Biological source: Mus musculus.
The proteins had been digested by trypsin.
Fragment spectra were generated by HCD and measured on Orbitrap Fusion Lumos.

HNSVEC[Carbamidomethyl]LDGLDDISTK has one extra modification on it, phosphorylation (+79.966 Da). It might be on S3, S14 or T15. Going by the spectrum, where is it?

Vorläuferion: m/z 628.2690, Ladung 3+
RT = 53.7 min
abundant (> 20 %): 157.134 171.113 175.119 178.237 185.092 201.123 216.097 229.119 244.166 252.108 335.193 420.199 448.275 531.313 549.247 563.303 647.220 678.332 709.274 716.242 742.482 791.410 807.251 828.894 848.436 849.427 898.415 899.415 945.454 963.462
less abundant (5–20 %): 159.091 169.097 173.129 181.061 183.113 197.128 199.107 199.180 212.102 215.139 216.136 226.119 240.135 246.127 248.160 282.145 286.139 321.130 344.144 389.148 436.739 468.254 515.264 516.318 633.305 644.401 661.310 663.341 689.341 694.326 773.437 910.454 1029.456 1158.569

Supporting ion data: y6 at 678.332, y8 at 848.436 and y9 at 963.462. Fit: S3, not S14. It is S3, and not T15, that fits y6 at 678.332, y8 at 848.436 and y9 at 963.462. The peptide is HNS[Phospho]VEC[Carbamidomethyl]LDGLDDISTK; the site is S3.

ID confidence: 0.99
Ion assignments:
- 171.113: int(GL)
- 173.129: int(IS-CO)
- 183.113: int(IS-H2O)
- 201.123: int(IS)
- 229.119: int(VE)
- 248.160: y2
- 252.108: b2
- 286.139: int(LDG)
- 321.130: b3-H3PO4
- 335.193: y3
- 344.144: int(LDD)
- 389.148: int(VEC[Carbamidomethyl])
- 420.199: b4-H3PO4
- 448.275: y4
- 549.247: b5-H3PO4
- 563.303: y5
- 647.220: b5
- 661.310: y6-NH3
- 678.332: y6
- 709.274: b6-H3PO4
- 791.410: y7
- 807.251: b6
- 848.436: y8
- 945.454: y9-H2O
- 963.462: y9